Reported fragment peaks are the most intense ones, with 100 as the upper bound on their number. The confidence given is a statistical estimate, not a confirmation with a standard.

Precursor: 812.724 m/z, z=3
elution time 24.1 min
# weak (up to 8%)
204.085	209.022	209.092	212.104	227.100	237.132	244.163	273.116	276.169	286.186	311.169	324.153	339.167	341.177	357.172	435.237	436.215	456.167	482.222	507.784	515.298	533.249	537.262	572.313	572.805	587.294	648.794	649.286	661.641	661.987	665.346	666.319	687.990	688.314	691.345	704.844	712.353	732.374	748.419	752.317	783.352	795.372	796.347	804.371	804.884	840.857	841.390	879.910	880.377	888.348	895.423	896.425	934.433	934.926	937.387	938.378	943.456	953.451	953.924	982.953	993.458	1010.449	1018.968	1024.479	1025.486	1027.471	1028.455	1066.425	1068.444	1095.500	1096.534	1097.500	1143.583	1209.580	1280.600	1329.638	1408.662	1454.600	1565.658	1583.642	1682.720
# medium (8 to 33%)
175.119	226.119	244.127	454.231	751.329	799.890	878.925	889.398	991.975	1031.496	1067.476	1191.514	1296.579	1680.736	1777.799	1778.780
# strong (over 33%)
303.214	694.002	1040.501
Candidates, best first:
1. [Acetyl]-ADKPPEGTPGDADELRTEPDKR: 95%
Chemical formula: C101H162N30O40; Calculated monoisotopic mass: 2435.1565 Da; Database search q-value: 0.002; Precursor neutral mass: 2435.150 Da; Order taken from the database: A1-K3, G7-T8, P9-D11, A12-D13, L15-E18, P19-D20
Fragment annotation: 303.214 (y2); 1040.501 (y19 2+); 694.002 (y19 3+); 991.975 (y18 2+); 175.119 (y1); 244.127 (internal DK); 799.890 (y14 2+); 878.925 (y16 2+); 454.231 (b4); 1031.496 (y19-H2O 2+); 1067.476 (b20 2+); 943.456 (y17 2+); 665.346 (y11 2+); 515.298 (y4); 339.167 (b3-H2O); 482.222 (internal PPEGT); 507.784 (y8 2+); 572.313 (y9 2+); 357.172 (b3); 982.953 (y18-H2O 2+); 934.926 (y17-NH3 2+); 324.153 (internal PPE); 436.215 (b4-H2O); 934.433 (y17-H2O 2+); 286.186 (y2-NH3)

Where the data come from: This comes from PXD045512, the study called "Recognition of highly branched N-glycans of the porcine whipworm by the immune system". Species: Trichuris suis. Peptides were generated by digestion with trypsin. The instrument in this experiment was Q Exactive.